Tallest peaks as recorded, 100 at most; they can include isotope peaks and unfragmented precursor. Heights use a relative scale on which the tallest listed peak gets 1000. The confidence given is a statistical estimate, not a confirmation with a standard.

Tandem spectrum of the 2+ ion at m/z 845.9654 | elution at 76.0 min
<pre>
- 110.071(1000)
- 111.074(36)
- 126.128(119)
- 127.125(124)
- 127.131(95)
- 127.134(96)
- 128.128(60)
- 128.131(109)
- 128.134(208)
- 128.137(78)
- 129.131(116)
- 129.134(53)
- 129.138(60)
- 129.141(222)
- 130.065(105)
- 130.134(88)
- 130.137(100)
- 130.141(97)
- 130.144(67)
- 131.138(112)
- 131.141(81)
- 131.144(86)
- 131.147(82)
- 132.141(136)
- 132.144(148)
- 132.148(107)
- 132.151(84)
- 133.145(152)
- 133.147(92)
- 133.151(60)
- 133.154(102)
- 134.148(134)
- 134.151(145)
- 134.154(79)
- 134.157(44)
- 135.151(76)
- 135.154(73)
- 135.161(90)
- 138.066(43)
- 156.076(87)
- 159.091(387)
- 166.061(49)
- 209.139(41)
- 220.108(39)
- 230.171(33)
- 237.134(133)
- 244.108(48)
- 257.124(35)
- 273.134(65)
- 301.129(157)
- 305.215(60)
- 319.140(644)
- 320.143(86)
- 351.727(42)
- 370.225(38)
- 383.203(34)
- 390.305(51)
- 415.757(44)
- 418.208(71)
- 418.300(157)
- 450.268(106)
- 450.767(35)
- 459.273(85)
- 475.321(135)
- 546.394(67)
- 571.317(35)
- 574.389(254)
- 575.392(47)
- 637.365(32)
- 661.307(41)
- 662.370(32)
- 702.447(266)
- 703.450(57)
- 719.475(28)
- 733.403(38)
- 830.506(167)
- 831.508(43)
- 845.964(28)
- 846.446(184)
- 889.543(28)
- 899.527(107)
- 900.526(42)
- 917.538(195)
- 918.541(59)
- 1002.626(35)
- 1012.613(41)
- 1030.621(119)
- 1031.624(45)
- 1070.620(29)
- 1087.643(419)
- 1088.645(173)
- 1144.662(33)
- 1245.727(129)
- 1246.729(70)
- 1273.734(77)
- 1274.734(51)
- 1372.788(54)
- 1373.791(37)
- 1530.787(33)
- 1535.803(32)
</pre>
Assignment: [+304.2071]-LGVQQSLGWVHY
Estimated confidence: near certain, 99%
Lower-ranked matches: none in contention
Modifications: a TMTpro tag on the N-terminus
Elemental formula: C73[13C]7H120N18[15N]2O20
Backbone bonds with an ion: 10 of 11
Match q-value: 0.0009
Protein: Cyclin-dependent kinases regulatory subunit 2 (CKS2, P33552)
Peptide ends: one end was not made by the enzyme
Peaks accounted for: 110.071 -> imm H, 319.140 -> y2, 1087.643 -> b8, 159.091 -> imm W, 702.447 -> b4, 574.389 -> b3, 129.141 -> reporter, 128.134 -> reporter, 917.538 -> b6, 1088.645 -> b8 isotope, 830.506 -> b5, 301.129 -> y2-H2O, 418.300 -> b1, 133.145 -> reporter, 132.144 -> reporter, 134.151 -> reporter, 132.141 -> reporter, 475.321 -> b2, 134.148 -> reporter, 237.134 -> internal VH, 127.125 -> reporter, 126.128 -> reporter, 1030.621 -> b7, 129.131 -> reporter, 131.138 -> reporter, 128.131 -> reporter, 899.527 -> b6-H2O, 132.148 -> reporter, 133.154 -> reporter, 130.137 -> reporter, 130.141 -> reporter, 127.134 -> reporter, 127.131 -> reporter, 133.147 -> reporter, 135.161 -> reporter, 130.134 -> reporter, 131.144 -> reporter, 320.143 -> y2 isotope, 132.151 -> reporter, 131.147 -> reporter, 131.141 -> reporter, 134.154 -> reporter, 128.137 -> reporter, 135.151 -> reporter, 135.154 -> reporter, 418.208 -> y3, 130.144 -> reporter, 546.394 -> a3, 129.138 -> reporter, 133.151 -> reporter, 128.128 -> reporter, 305.215 -> cleaved tag, 918.541 -> b6 isotope, 703.450 -> b4 isotope, 1372.788 -> b10, 129.134 -> reporter, 390.305 -> a1, 244.108 -> internal GW, 575.392 -> b3 isotope, 1031.624 -> b7 isotope, 134.157 -> reporter, 831.508 -> b5 isotope, 900.526 -> b6-H2O isotope, 1012.613 -> b7-H2O, 209.139 -> internal VH-CO, 661.307 -> y5, 1373.791 -> b10 isotope, 111.074 -> imm H isotope, 1002.626 -> a7, 257.124 -> internal QQ, 1070.620 -> b8-NH3, 845.964 -> parent 2+, 889.543 -> a6

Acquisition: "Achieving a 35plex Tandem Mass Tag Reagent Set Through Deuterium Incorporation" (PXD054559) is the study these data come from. Sample from Homo sapiens. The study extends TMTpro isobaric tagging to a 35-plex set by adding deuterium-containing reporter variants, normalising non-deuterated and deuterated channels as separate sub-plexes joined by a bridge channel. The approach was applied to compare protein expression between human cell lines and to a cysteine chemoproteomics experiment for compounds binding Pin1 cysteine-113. The sample: material: cells. Proteins were cut into peptides with trypsin. Acquired with HCD fragmentation.